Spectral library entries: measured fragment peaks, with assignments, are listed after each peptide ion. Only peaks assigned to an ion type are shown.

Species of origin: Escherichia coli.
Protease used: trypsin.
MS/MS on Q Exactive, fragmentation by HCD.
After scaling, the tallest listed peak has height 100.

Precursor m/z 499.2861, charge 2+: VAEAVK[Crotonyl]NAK
102.055 12 Imm-E
129.102 10 y1-H2O
143.118 100 a2
147.113 5 y1
171.113 84 b2
173.092 17 internal AE-CO
201.087 25 internal AE
218.150 13 y2
272.124 4 internal AEA
282.145 3 b3-H2O
296.197 10 internal VK[Crotonyl]
300.155 14 b3
311.169 9 internal K[Crotonyl]N
315.166 5 y3-NH3
332.193 31 y3
371.192 9 b4
382.210 4 internal K[Crotonyl]NA
410.238 4 internal VK[Crotonyl]N
511.282 4 y4-NH3
528.315 50 y4
627.380 21 y5
698.419 36 y6
809.450 11 y7-H2O
827.461 55 y7
898.499 42 y8
Certainty: high, 90%

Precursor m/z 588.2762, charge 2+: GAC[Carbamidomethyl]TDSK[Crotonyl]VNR
101.071 29 a2
112.087 5 Imm-R-NH3
129.066 23 b2
133.043 100 Imm-C(cam)
158.093 10 y1-NH3
175.119 46 y1
261.102 7 a3
272.137 5 y2-NH3
289.097 18 b3
289.162 33 y2
377.114 6 internal C[Carbamidomethyl]TD
388.230 28 y3
435.228 6 y7-H2O++
515.241 8 y8-H2O++
524.254 5 y8++
584.350 16 y4
671.384 60 y5
786.411 69 y6
869.444 6 y7-H2O
887.459 77 y7
1047.488 15 y8
Certainty: high, 90%